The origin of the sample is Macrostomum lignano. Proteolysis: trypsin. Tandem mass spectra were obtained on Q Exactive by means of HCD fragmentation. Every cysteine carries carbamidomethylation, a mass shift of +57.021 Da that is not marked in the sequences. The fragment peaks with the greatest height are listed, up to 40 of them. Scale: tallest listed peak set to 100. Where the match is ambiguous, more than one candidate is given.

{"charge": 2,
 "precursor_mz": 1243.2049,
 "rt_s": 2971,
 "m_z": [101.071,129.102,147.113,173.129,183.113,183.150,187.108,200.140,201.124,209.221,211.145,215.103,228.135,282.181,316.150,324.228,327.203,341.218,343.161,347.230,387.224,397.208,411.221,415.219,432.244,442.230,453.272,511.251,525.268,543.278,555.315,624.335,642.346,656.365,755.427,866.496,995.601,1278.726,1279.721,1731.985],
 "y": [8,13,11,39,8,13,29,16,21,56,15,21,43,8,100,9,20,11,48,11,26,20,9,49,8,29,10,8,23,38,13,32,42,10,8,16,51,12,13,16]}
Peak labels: {"101.071": "imm Q", "129.102": "y(1)-H2O", "147.113": "y(1)", "173.129": "a(2)", "183.113": "b(2)-H2O", "183.150": "int LP-CO", "187.108": "int DV-CO", "200.140": "int VQ-CO", "201.124": "b(2)", "211.145": "int LP", "215.103": "int DV", "228.135": "int VQ", "316.150": "b(3)", "324.228": "int LPL", "327.203": "int VQV", "341.218": "int QVL", "343.161": "int DVQ", "347.230": "y(3)", "387.224": "a(4)", "397.208": "b(4)-H2O", "411.221": "int LEPA", "415.219": "b(4)", "442.230": "int DVQV", "453.272": "int PLLE", "525.268": "b(5)-H2O", "543.278": "b(5)", "624.335": "b(6)-H2O", "642.346": "b(6)", "755.427": "b(7)", "995.601": "y(8)", "1278.726": "y(11)", "1279.721": "y(11) isotope"}
Possible identities:
1) SIDVQVLPLLEPADHREIITVK, probable, 90%
PTMs: none
Order taken from the database: S1-I2, P8-E11, P12-D14, H15-I19, T20-V21